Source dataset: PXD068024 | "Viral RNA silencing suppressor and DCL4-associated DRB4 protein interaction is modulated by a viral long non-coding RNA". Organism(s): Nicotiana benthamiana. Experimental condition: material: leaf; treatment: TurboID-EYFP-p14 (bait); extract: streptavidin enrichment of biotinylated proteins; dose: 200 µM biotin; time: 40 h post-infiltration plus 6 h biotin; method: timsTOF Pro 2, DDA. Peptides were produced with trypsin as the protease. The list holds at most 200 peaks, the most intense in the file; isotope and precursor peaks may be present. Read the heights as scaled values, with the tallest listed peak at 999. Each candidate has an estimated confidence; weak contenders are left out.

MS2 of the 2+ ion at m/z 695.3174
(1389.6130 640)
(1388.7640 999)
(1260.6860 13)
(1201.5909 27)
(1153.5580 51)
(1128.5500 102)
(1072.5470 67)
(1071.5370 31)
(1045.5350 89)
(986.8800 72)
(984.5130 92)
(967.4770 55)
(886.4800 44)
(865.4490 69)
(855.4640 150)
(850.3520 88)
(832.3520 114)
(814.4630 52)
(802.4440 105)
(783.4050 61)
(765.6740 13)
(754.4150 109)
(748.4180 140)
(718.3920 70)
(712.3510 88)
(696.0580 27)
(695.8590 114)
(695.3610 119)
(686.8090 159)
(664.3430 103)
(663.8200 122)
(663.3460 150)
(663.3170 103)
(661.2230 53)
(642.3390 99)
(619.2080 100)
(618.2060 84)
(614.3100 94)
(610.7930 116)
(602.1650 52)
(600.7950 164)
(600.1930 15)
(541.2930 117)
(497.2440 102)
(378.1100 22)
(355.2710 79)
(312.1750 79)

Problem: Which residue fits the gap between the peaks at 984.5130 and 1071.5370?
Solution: The residue mass of serine (S) is 87.0320, which matches the gap of 87.0240.

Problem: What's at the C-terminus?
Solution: R = arginine.

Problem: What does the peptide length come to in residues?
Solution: 11 residues long.

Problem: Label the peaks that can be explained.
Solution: 312.1750 (y2+ +HR) | 754.4150 (y6+) | 855.4640 (y7+ +T) | 984.5130 (y8+ +E) | 1071.5370 (y9+ +S) | 600.7950 (y10++ +E) | 850.3520 (b7+) | 967.4770 (y8-NH3+) | 618.2060 (b5-H2O+) | 663.3170 (prec-CH4SO++) | 686.8090 (prec-NH3++) | 663.8200 (prec-CH4SO++ iso1)

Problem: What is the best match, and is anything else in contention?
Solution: [Acetyl]-M[Oxidation]ESETLTIDHR
Estimated confidence: 0.99

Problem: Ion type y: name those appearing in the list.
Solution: y2, y6, y7, y8, y9 and y10.

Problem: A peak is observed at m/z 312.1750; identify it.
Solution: The m/z 312.1750 peak is y2+, meaning the last 2 residues (HR), charge 1+.

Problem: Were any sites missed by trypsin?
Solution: Zero.